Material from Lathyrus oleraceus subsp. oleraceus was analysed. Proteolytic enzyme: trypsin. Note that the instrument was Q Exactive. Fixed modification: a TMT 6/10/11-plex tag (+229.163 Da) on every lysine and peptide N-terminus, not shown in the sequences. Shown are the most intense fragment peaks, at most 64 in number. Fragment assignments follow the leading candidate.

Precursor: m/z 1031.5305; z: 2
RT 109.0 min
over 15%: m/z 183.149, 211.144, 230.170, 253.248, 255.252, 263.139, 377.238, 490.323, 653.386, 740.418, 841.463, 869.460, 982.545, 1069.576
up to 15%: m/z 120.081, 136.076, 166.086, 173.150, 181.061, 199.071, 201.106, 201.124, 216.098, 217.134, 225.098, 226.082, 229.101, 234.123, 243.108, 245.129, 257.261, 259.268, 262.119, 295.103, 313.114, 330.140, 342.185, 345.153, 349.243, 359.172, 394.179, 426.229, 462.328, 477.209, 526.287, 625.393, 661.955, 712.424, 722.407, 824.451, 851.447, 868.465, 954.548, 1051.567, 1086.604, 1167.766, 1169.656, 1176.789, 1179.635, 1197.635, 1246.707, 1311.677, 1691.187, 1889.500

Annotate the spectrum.
| m/z | ion |
|---|---|
| 120.081 | immonium F |
| 136.076 | immonium Y |
| 166.086 | y1 |
| 183.149 | internal-PI-CO |
| 201.106 | internal-MP-CO |
| 201.124 | internal-IS |
| 211.144 | internal-PI |
| 216.098 | internal-SQ |
| 229.101 | internal-MP |
| 230.170 | intact tag |
| 234.123 | internal-NF-CO |
| 243.108 | internal-QN |
| 245.129 | y2-H2O |
| 262.119 | internal-NF |
| 263.139 | y2 |
| 330.140 | internal-SQN |
| 342.185 | internal-PIM |
| 349.243 | a1 |
| 359.172 | internal-NFP |
| 377.238 | b1 |
| 394.179 | y3 |
| 462.328 | a2 |
| 477.209 | internal-SQNF |
| 490.323 | b2 |
| 625.393 | a3 |
| 653.386 | b3 |
| 712.424 | a4 |
| 722.407 | b4-H2O |
| 740.418 | b4 |
| 841.463 | a5 |
| 851.447 | b5-H2O |
| 869.460 | b5 |
| 954.548 | a6 |
| 982.545 | b6 |
| 1051.567 | b7-H2O |
| 1069.576 | b7 |
| 1179.635 | b8-H2O |
| 1197.635 | b8 |
| 1311.677 | b9 |

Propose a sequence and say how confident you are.
FIYSEISQNFPIMPF [secure, 99%]

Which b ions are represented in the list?
b1, b2, b3, b4, b5, b6, b7, b8 and b9.